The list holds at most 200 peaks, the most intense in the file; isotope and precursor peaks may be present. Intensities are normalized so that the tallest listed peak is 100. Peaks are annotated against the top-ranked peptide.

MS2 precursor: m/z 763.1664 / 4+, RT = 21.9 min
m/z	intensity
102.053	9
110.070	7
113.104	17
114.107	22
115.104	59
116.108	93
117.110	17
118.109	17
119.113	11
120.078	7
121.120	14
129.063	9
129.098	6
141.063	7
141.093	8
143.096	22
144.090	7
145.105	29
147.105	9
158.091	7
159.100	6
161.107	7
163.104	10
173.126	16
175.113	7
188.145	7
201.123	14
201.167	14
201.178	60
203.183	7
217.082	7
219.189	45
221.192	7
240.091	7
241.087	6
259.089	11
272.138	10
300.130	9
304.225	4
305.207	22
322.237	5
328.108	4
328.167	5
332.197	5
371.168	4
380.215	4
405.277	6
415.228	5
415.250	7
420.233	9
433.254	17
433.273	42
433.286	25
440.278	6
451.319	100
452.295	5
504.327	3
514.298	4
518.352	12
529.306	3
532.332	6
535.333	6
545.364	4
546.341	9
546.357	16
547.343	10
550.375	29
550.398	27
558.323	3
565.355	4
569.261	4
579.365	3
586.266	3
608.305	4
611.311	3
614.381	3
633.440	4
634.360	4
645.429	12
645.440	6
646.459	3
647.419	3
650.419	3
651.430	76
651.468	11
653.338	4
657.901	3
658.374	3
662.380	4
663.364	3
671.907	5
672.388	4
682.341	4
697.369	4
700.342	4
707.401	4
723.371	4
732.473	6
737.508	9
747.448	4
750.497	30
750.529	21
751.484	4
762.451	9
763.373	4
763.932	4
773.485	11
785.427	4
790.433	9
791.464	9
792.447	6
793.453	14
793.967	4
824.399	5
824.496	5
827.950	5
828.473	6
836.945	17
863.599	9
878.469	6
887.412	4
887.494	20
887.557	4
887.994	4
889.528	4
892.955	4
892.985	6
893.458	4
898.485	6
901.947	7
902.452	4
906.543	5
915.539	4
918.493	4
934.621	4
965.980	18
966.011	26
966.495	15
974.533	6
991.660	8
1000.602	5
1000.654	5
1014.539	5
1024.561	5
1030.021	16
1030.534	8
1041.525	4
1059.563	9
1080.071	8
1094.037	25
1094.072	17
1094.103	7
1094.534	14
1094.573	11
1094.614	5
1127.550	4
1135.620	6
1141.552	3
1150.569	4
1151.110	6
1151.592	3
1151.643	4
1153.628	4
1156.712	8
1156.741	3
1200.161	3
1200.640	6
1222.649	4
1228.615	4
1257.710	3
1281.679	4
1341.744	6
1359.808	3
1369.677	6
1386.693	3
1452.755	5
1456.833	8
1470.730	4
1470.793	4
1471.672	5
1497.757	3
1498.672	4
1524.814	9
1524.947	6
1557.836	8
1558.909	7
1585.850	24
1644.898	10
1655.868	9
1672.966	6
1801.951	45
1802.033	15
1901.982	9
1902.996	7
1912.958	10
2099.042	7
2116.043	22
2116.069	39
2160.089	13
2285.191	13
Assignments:
y_1 451.32
y_2 550.40
y_3 651.43
y_4 750.50
y_5 863.60
y_6 934.62
y_7 991.66
b_1 433.27
b_2 546.36
b_3 645.43
b_4 773.49
b_6 1000.60
b_7 1156.71
b_10 1456.83
b_11 1585.85
b_12++ 836.95
b_13 1801.95
b_14++ 965.98
b_15++ 1030.02
b_16 2116.07
b_17++ 1094.04
y_10-H2O 1359.81
b_12-NH3 1655.87
b_12-H2O++ 827.95
b_13-NH3++ 892.96
b_14-H2O 1912.96
b_16-NH3 2099.04
a_1 405.28
a_2 518.35
tag reporter 113.10
tag reporter 114.11
tag reporter 115.10
tag reporter 116.11
tag reporter 117.11
tag reporter 118.11
tag reporter 119.11
tag reporter 121.12
b_13-NH3++ M+1 893.46
b_17++ M+1 1094.53
Putative peptide: (itraq8)-QIVQNLRGENESEEQGAIVTVK(itraq8)
ID confidence: 99%
Monoisotopic mass: 3048.6665 Da
Precursor error: -9.8 ppm
Bonds covered: 18 of 21
Precursor neutral mass: 3048.636 Da

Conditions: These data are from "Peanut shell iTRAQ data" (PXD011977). The biological source of the sample is Arachis hypogaea. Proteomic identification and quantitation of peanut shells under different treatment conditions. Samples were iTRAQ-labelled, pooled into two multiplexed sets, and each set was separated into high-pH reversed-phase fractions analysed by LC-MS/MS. Sample conditions: run type: fraction series; material: shell; extract: high-pH reversed-phase peptide fraction; itraq channels: mixed treatment conditions. Enzymatic digestion was performed using trypsin. The instrument was TripleTOF 5600.